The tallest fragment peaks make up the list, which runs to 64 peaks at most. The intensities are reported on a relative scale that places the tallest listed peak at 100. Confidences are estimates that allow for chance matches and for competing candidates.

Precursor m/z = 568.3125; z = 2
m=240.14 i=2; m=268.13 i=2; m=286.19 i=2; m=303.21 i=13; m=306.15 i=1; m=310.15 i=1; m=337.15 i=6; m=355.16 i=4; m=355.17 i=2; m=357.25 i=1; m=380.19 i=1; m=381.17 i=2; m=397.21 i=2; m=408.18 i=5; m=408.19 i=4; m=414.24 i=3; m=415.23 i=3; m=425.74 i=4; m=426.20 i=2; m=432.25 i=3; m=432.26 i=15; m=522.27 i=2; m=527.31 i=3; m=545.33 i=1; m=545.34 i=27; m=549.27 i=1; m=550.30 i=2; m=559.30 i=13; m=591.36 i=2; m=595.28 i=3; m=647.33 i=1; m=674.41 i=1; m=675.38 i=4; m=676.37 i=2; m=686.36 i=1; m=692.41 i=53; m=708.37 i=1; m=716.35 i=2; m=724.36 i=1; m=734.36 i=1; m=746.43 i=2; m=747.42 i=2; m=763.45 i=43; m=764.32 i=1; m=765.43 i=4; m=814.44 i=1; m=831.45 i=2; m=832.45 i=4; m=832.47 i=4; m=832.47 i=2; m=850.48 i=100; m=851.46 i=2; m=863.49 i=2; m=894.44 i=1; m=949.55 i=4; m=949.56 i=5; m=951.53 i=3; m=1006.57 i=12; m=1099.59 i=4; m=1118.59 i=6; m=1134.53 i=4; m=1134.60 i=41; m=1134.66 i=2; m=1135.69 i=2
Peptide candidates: {"EGVSAFLEKR": 0.99}
Modifications: none
Mass error: +6.3 ppm
Intensity explained: 68%
Backbone bonds with an ion: 8 of 9
Order not fixed by the main ion series: K9-R10
Identified fragments:
850.48	y7+
692.41	y5+
763.45	y6+
545.34	y4+
432.26	y3+
559.30	prec-H2O++
303.21	y2+
1006.57	y9+
355.16	b4-H2O+
832.47	y7-H2O+
949.55	y8+
675.38	y5-NH3+
415.23	y3-NH3+
414.24	y3-H2O+
426.20	b5-H2O+
746.43	y6-NH3+
286.19	y2-NH3+
268.13	b3-H2O+
686.36	b7-H2O+
306.15	int SAF

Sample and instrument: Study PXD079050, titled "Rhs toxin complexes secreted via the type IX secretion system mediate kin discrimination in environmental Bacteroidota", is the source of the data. The specimen is from Chryseobacterium nematophagum. The sample: material: culture supernatant (secreted proteins); time: overnight culture; extract: TCA precipitation. Peptides were produced with trypsin as the protease. The experiment used timsTOF HT as its mass spectrometer.